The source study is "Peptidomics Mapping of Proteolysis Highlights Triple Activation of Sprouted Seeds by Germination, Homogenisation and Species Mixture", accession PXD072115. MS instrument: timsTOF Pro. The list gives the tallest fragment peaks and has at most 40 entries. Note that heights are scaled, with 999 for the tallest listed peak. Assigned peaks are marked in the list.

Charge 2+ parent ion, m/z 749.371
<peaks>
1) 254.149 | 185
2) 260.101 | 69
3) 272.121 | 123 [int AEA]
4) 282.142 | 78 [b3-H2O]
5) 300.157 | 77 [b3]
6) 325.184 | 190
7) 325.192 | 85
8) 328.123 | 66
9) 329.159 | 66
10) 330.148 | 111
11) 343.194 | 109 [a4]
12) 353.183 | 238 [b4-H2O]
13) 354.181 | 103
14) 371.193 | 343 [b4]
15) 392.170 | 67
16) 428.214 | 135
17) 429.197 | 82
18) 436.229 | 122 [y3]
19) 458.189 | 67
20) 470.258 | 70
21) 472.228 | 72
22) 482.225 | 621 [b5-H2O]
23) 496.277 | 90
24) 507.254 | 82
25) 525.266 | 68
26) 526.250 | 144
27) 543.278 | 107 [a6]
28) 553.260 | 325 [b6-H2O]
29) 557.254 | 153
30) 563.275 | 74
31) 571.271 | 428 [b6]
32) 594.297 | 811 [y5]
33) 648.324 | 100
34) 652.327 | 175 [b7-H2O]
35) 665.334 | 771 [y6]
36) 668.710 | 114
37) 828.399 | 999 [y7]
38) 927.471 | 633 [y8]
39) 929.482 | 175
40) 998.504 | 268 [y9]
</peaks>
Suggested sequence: ELGAEAVYAGTNFR (near certain)
Mods: none | Elemental formula: C66H100N18O22 | Matched intensity: 72% | Bond coverage: 8 of 13 | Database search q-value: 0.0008 | Source protein: phosphopyruvate hydratase (LOC101497047, A0A3Q7XWI9) | Protein's organism: Cicer arietinum | Measured neutral mass: 1496.727 Da | Residues the ladder does not order: E1-G3, G10-T11, N12-R14